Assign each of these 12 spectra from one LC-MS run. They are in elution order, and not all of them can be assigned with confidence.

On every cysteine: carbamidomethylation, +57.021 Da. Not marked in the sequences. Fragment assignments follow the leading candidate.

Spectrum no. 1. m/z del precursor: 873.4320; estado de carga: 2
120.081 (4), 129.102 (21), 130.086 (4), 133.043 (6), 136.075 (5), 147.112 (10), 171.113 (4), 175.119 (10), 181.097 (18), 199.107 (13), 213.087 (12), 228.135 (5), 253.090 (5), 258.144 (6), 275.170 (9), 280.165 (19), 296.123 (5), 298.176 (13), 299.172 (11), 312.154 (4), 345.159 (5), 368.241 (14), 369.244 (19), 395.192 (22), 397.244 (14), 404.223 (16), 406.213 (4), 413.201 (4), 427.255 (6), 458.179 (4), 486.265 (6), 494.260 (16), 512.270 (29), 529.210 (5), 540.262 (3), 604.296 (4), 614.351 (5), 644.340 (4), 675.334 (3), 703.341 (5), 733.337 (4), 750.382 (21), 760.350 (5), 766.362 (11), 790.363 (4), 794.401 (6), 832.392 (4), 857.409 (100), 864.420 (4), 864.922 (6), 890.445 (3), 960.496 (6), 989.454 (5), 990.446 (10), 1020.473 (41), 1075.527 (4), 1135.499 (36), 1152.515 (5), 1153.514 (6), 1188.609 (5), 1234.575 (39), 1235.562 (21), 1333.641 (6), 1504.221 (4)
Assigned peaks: 147.112 y1 +K, 275.170 y2 +Q, 604.296 y5 +EAE, 733.337 y6 +E, 832.392 y7 +V, 960.496 y8 +K, 1075.527 y9 +D, 1188.609 y10 +L, 644.340 y11++ +V, 750.382 y13++ +PD, 129.102 y1-H2O, 130.086 y1-NH3, 258.144 y2-NH3, 864.420 prec-NH3++, 864.922 prec-NH3++ 13C
Likeliest peptide: TGSPDVLDKVEEAEQK picked at isotope +1
Probability: 0.90
Lower-ranked matches: none close
Elemental formula: C73H121N19O30; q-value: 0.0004; Protein: Uncharacterized protein (NEMVEDRAFT_v1g223229, A7T734); Position in protein: 474-489; Protein's organism: Nematostella vectensis

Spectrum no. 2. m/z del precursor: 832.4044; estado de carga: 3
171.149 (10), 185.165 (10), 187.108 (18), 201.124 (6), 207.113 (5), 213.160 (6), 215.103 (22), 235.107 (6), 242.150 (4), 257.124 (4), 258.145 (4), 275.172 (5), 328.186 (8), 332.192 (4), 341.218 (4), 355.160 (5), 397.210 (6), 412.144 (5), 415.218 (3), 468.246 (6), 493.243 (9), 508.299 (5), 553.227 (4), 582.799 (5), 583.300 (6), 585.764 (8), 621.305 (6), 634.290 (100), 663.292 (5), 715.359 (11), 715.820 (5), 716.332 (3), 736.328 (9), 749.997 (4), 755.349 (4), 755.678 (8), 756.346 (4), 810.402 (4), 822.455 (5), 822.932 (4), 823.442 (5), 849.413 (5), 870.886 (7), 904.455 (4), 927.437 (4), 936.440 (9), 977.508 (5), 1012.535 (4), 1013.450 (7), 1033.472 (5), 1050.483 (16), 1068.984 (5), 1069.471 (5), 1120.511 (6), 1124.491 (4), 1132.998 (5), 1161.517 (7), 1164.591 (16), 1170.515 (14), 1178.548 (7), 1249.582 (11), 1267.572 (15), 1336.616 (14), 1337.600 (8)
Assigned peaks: 332.192 y3 +NAK, 663.292 y6 +DTD, 1164.591 y10, 582.799 y10++, 870.886 y15++, 927.437 y16++ +I, 1013.450 y18++ +GD, 213.160 b2 +VL, 341.218 b3 +Q, 201.124 y2-NH3, 1068.984 y19-NH3++, 1132.998 y20-NH3++, 823.442 b8-H2O, 185.165 a2, 583.300 y10++ 13C
Likeliest peptide: VLQQGDISECAEPYLKDTDNAK picked at isotope +1
Probability: 0.90
Lower-ranked matches: none close
Elemental formula: C105H168N28O40S; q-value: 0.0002; Protein: Dedicator of cytokinesis protein 7 (NEMVEDRAFT_v1g241086, A7RW14); Position in protein: 362-383; Protein's organism: Nematostella vectensis

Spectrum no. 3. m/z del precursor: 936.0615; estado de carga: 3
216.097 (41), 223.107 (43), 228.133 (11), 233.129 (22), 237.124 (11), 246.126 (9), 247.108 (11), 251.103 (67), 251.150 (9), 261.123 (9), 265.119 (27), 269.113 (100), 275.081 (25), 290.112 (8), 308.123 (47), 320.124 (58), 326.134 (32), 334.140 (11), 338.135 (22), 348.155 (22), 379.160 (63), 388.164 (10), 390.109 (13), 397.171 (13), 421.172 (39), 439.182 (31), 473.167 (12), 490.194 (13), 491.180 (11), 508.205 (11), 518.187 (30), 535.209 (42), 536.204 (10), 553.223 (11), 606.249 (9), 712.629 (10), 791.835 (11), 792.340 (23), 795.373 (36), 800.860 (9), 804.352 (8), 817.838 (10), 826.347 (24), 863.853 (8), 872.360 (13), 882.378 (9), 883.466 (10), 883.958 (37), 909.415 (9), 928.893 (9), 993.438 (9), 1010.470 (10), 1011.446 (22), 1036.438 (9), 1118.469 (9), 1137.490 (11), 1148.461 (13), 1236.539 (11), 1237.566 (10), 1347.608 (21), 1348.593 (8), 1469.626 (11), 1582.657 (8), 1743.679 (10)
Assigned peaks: 1469.626 y13, 792.340 y14++ +N, 1137.490 y19-NH3++
Likeliest peptide: SN[+0.9840]QQGCRYIDNSNVGGVMCCKDDK
Probability: 0.40
Lower-ranked matches: SNQQGCRYIDNSNVGGVMCCKDDK picked at isotope +1, probability 0.05

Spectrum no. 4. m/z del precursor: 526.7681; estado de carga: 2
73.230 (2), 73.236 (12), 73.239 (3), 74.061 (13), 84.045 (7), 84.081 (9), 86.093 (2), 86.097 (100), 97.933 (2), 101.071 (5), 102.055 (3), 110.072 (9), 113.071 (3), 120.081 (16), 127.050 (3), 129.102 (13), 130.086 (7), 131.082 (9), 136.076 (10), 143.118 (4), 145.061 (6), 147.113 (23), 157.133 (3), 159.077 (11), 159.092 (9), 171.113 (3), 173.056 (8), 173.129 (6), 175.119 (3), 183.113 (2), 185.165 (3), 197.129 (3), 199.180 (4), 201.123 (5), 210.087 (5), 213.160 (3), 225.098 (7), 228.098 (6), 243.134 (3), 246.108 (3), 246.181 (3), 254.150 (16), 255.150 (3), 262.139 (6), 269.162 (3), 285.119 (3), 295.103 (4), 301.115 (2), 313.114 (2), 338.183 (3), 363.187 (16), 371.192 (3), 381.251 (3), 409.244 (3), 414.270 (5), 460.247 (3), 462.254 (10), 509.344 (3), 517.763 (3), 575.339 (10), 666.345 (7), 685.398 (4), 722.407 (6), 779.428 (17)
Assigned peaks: 147.113 y1 +K, 262.139 y2 +D, 363.187 y3 +T, 462.254 y4 +V, 575.339 y5 +L, 722.407 y6 +F, 779.428 y7 +G, 173.056 b2 +N[+0.9840]G, 129.102 y1-H2O, 130.086 y1-NH3, 460.247 y9-H2O++, 313.114 b4-H2O, 145.061 a2, 246.108 a3, 517.763 prec-H2O++, 131.082 GT-CO internal, 159.077 GT internal, 173.129 VT-CO internal, 183.113 VT-H2O internal, 185.165 LV-CO internal, 201.123 VT internal, 213.160 LV internal, 74.061 imm T, 84.081 imm K-NH3, 86.097 imm L/I, 120.081 imm F
Likeliest peptide: N[+0.9840]GTGFLVTDK
Probability: 0.98
Lower-ranked matches: none close
Elemental formula: C46H73N11O17; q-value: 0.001

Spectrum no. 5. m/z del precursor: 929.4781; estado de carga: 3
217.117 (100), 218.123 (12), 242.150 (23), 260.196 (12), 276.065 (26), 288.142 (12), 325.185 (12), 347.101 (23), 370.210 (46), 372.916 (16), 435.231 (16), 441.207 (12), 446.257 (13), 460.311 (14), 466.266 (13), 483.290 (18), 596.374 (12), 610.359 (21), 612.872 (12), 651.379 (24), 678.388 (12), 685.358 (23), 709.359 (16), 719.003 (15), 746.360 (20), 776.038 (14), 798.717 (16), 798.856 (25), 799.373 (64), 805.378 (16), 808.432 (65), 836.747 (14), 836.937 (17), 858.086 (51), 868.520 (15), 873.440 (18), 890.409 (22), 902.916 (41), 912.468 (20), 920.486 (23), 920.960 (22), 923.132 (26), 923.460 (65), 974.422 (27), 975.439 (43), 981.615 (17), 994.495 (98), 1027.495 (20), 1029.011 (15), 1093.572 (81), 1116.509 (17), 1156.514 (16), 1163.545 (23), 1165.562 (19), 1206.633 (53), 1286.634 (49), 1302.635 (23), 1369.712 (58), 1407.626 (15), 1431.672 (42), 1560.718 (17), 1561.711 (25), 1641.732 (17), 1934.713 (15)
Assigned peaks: 260.196 y2 +LK, 460.311 y4 +SL, 868.520 y8, 981.615 y9 +I, 612.872 y11++ +KD, 890.409 b8, 1116.509 b10 +PE, 1431.672 b13 +LSD, 1560.718 b14 +E, 1027.495 b18++, 923.132 prec-NH3+++, 923.460 prec-NH3+++ 13C, 1561.711 b14 13C
Likeliest peptide: AQFNRGESPELSDEKDIHTVASLLK picked at isotope +2
Probability: 0.90
Lower-ranked matches: none close
Elemental formula: C120H194N34O42; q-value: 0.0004; Protein: Uncharacterized protein (NEMVEDRAFT_v1g79894, A7RFW5); Position in protein: 168-192; Protein's organism: Nematostella vectensis

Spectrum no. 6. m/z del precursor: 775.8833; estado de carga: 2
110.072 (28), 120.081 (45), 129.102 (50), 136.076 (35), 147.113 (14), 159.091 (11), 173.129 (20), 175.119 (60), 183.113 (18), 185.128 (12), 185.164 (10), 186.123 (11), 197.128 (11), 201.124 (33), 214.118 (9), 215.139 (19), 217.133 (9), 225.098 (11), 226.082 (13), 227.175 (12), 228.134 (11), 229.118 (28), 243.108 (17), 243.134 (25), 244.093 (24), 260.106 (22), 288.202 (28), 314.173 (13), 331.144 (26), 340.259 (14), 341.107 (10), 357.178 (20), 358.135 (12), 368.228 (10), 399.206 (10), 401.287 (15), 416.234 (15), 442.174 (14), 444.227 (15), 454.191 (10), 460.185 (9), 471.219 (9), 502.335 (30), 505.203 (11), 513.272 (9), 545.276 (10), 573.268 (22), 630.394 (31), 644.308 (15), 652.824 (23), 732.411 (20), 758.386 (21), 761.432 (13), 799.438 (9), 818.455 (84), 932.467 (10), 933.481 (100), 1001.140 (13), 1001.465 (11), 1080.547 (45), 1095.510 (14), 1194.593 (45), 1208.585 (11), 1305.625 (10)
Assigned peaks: 175.119 y1 +R, 288.202 y2 +I, 401.287 y3 +L, 502.335 y4 +T, 630.394 y5 +Q, 761.432 y6 +M, 818.455 y7 +G, 933.481 y8 +D, 1080.547 y9 +F, 1194.593 y10 +N, 229.118 b2 +ID, 357.178 b3 +Q, 471.219 b4 +N, 1305.625 y11-NH3, 652.824 y11-H2O++, 454.191 b4-NH3, 201.124 a2, 197.128 TL-H2O internal, 215.139 TL internal, 227.175 LI internal, 243.108 QN internal, 244.093 DQ internal, 260.106 MQ internal, 358.135 DQN internal, 505.203 DQNF internal, 120.081 imm F
Likeliest peptide: IDQNFDGMQTLIR
Probability: 0.99
Lower-ranked matches: none close
Elemental formula: C66H107N19O22S; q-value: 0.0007; Protein: Calcium-transporting ATPase (NEMVEDRAFT_v1g166010, A7S3H9); Position in protein: 35-47; Protein's organism: Nematostella vectensis

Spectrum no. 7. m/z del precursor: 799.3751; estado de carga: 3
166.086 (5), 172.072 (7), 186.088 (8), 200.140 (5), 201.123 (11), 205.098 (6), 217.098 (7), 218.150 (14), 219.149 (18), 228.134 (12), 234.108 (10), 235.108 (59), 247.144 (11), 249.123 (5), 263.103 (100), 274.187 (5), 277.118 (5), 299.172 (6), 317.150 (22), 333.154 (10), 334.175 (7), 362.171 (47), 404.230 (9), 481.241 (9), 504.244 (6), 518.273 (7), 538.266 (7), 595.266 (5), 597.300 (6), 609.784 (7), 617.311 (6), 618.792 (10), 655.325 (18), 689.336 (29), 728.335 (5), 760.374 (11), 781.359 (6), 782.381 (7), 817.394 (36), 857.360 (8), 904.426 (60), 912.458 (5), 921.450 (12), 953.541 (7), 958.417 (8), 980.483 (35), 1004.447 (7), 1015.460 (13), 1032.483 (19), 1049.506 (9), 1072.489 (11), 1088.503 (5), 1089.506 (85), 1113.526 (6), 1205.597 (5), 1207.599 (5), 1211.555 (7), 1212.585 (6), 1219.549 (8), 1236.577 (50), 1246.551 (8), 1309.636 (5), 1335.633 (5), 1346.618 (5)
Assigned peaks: 921.450 y7, 1049.506 y8 +Q, 1205.597 y10 +GV, 728.335 b6, 857.360 b7 +E, 1004.447 b8 +F, 595.266 b10++ +NA, 1246.551 b11 +G, 904.426 y7-NH3, 1032.483 y8-NH3, 760.374 y13-H2O++
Likeliest peptide: DAQRQEEFNAGVQTMQEWVK picked at isotope +2
Probability: 0.80
Lower-ranked matches: none close

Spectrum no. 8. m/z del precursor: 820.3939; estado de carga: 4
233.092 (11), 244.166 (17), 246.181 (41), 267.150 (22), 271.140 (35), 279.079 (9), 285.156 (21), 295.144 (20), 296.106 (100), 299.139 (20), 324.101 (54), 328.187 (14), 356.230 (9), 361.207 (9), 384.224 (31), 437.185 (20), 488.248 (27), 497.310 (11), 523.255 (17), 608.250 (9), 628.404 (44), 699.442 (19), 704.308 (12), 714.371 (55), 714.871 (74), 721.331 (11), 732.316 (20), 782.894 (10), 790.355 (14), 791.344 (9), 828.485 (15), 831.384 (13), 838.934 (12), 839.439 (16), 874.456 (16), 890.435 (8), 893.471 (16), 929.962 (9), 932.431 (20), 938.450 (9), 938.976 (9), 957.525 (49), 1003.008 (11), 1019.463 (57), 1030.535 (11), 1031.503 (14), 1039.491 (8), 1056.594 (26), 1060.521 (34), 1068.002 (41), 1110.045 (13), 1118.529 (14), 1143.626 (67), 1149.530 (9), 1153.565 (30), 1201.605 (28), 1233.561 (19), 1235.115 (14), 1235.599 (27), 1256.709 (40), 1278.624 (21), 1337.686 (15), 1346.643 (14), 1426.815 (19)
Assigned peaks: 246.181 y2 +VK, 361.207 y3 +D, 893.471 y8, 1030.535 y9 +H, 838.934 y14++, 874.456 y15++ +A, 1003.008 y17++ +EQ, 1060.521 y18++ +D, 1110.045 y19++ +V, 1153.565 y20++ +S, 1235.115 y21++ +Y, 1278.624 y22++ +S, 890.435 y23+++ +L, 324.101 b2 +CY, 437.185 b3 +I, 608.250 b5 +GN, 721.331 b6 +L, 328.187 y6-H2O++, 929.962 y16-NH3++, 704.308 b6-NH3, 790.355 b7-H2O, 791.344 b7-NH3, 296.106 a2, 285.156 IGN internal, 839.439 y14++ 13C
Likeliest peptide: CYIGNLSYSVDEQALEEKFHGYNVVDVK picked at isotope +2
Probability: 0.99
Lower-ranked matches: none close
Elemental formula: C146H218N36O48S; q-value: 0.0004; Protein: RRM domain-containing protein (NEMVEDRAFT_v1g246169, A7SMA3); Position in protein: 114-141; Protein's organism: Nematostella vectensis

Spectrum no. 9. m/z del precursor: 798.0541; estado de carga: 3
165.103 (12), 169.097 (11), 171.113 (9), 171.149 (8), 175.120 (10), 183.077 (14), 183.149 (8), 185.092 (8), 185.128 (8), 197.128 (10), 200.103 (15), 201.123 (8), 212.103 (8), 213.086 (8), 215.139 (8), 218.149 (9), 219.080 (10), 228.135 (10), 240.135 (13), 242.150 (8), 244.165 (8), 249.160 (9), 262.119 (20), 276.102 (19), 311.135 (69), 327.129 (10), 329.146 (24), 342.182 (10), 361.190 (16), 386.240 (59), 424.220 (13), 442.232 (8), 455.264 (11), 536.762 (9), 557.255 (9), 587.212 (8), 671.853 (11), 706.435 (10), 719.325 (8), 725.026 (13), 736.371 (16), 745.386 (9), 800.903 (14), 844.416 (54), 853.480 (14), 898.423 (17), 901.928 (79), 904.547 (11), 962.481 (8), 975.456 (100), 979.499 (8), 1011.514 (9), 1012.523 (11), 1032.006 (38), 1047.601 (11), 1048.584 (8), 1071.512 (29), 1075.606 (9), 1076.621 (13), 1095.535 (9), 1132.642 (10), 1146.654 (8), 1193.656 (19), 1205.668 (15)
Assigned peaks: 175.120 y1 +R, 671.853 y11++, 736.371 y12++ +E, 800.903 y13++ +E, 844.416 y14++ +S, 901.928 y15++ +D, 975.456 y16++ +F, 1032.006 y17++ +L, 329.146 b3 +EAQ, 442.232 b4 +L, 183.077 b2-H2O, 311.135 b3-H2O, 424.220 b4-H2O, 200.103 AQ internal, 228.135 LN internal, 242.150 QL internal
Likeliest peptide: EAQLFDSEELNEIEREVGQR picked at isotope +1
Probability: 0.90
Lower-ranked matches: none close
Elemental formula: C100H159N29O39; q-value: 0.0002; Protein: Vesicle-fusing ATPase (NEMVEDRAFT_v1g171134, A7SJ74); Position in protein: 681-700; Protein's organism: Nematostella vectensis

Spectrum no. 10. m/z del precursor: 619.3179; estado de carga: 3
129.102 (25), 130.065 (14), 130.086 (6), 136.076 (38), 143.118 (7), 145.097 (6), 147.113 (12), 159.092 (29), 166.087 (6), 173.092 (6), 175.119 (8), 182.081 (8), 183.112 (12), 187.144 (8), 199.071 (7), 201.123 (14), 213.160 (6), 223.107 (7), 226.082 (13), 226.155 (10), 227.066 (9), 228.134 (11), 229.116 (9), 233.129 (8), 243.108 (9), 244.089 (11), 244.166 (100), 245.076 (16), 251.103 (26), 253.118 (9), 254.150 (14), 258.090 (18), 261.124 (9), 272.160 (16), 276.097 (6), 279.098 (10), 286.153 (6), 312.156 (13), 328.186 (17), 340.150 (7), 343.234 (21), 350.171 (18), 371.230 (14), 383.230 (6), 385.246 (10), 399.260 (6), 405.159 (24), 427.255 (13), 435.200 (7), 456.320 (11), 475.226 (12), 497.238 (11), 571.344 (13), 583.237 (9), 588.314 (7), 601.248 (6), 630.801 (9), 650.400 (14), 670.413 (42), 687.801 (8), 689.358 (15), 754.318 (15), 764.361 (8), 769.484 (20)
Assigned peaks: 147.113 y1 +K, 244.166 y2 +P, 343.234 y3 +V, 456.320 y4 +L, 571.344 y5 +D, 670.413 y6 +V, 769.484 y7 +V, 385.246 y7++, 245.076 b2 +ED, 601.248 b5 +INE, 129.102 y1-H2O, 130.086 y1-NH3, 226.155 y2-H2O, 227.066 b2-H2O, 340.150 b3-H2O, 583.237 b5-H2O, 328.186 VDL internal, 427.255 VVDL internal, 159.092 imm W
Likeliest peptide: EDINEGWNQVVDLVPK picked at isotope +1
Probability: 0.90
Lower-ranked matches: none close
Elemental formula: C82H127N21O28; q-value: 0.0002; Protein: Alpha-actinin (alpha-actinin, I2G9C5); Position in protein: 295-310; Protein's organism: Nematostella vectensis

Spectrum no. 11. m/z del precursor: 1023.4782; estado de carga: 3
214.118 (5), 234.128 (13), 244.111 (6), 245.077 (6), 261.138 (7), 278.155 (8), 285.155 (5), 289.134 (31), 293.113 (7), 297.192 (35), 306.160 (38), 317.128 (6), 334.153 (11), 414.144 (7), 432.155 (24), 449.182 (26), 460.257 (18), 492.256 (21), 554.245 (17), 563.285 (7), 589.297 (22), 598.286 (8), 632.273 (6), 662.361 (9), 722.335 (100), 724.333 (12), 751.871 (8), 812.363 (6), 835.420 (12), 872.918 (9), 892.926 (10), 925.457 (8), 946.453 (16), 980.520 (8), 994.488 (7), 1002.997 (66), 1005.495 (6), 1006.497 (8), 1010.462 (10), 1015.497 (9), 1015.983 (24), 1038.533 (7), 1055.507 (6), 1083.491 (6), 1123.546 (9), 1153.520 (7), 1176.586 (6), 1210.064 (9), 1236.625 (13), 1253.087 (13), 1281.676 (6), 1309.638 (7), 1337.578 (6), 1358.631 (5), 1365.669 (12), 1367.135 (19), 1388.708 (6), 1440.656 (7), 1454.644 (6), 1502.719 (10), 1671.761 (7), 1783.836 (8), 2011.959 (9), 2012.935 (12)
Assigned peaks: 554.245 y4, 722.335 y6 +PA, 835.420 y7 +I, 1337.578 y11, 1253.087 y21++, 1309.638 y22++ +L, 1367.135 y23++ +D, 1440.656 y24++ +F, 334.153 b2 +WF, 449.182 b3 +D, 1176.586 b9, 245.077 y2-H2O, 946.453 y8-H2O, 1358.631 y23-NH3++, 306.160 a2, 297.192 PAK internal, 460.257 PAKY internal, 589.297 PAKYE internal
Likeliest peptide: WFDLSLEERPDLIDDEEEIPAKYED picked at isotope +2
Probability: 0.90
Lower-ranked matches: none close
Elemental formula: C137H200N30O50; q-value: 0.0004; Protein: b(0,+)-type amino acid transporter 1 (NEMVEDRAFT_v1g167234, A7S703); Position in protein: 489-513; Protein's organism: Nematostella vectensis

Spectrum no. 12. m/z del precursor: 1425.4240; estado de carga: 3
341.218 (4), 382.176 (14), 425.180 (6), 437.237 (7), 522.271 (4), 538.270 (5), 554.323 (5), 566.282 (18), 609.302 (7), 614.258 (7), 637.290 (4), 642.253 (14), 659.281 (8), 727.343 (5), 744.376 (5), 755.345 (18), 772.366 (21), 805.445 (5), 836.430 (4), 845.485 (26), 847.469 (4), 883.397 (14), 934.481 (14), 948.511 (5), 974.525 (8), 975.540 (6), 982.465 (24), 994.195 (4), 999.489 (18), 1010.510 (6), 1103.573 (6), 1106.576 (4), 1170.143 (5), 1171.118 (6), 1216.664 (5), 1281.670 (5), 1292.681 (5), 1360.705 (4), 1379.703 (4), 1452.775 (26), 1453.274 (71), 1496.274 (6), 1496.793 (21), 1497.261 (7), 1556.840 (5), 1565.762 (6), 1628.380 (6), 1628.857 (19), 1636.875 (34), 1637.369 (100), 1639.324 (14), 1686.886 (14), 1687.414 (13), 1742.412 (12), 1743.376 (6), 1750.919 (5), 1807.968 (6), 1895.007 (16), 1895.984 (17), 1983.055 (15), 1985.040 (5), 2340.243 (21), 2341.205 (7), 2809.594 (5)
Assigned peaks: 522.271 y4, 845.485 y7 +PLL, 974.525 y8 +E, 1103.573 y9 +E, 1216.664 y10 +L, 1895.007 y16, 1170.143 y20++, 1452.775 y25++, 1496.274 y26++ +S, 1636.875 y29++ +PLA, 382.176 b3 +AYF, 659.281 b5 +YN, 772.366 b6 +I, 999.489 b8 +QV, 1628.380 y29-NH3++, 642.253 b5-NH3, 755.345 b6-NH3, 883.397 b7-NH3, 982.465 b8-NH3, 744.376 a6, 341.218 IQV internal, 425.180 FYN internal, 437.237 PPIE internal, 566.282 PPIEE internal, 1453.274 y25++ 13C, 1637.369 y29++ 13C
Likeliest peptide: AYFYNIQVPLASPPIEEPLFSPLEEPLLEEPLLCSKK picked at isotope +3
Probability: 0.90
Lower-ranked matches: none close
Elemental formula: C201H308N42O58S; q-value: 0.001; Protein: VWFA domain-containing protein (NEMVEDRAFT_v1g242423, A7S2L7); Position in protein: 173-209; Protein's organism: Nematostella vectensis

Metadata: Biological source: Nematostella vectensis. Digestion enzyme: trypsin. Instrument and fragmentation method: Q Exactive, HCD.